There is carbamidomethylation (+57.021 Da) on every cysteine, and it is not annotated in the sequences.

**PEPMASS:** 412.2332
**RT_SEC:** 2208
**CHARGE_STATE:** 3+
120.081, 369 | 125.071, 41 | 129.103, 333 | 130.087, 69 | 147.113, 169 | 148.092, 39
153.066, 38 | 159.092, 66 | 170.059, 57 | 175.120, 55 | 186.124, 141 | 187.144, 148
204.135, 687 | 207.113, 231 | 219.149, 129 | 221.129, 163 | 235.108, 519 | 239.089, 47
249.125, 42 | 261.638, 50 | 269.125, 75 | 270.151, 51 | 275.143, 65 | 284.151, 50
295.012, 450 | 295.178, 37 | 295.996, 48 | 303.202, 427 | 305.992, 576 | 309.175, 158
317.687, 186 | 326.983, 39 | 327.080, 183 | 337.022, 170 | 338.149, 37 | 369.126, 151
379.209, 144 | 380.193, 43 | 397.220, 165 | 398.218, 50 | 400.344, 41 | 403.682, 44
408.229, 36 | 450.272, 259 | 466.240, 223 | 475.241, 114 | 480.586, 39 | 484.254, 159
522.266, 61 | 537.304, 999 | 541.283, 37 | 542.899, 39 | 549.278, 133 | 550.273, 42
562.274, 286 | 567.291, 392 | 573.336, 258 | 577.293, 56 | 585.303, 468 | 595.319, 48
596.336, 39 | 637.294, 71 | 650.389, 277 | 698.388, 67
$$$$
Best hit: KGGPGSTLSFVGK (secure)
Bond coverage: 9 of 12; Protein's organism: Homo sapiens; Precursor neutral mass: 1233.678 Da; Order not fixed by the main ion series: K1-G2, G3-G5
Labelled peaks: y1 (147.113) | y2 (204.135) | y3 (303.202) | y4 (450.272) | y5 (537.304) | y6 (650.389) | b2 (186.124) | b5 (397.220) | b6 (484.254) | b7 (585.303) | b8 (698.388) | y1-H2O (129.103) | y1-NH3 (130.087) | b5-H2O (379.209) | b5-NH3 (380.193) | b6-H2O (466.240) | b7-H2O (567.291) | b7-H2O^2+ (284.151) | SF-CO internal (207.113) | SF internal (235.108) | GGPG internal (269.125) | immonium F (120.081)

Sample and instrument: The sample material stems from Homo sapiens. Digestion was done with trypsin. The method of fragmentation was HCD.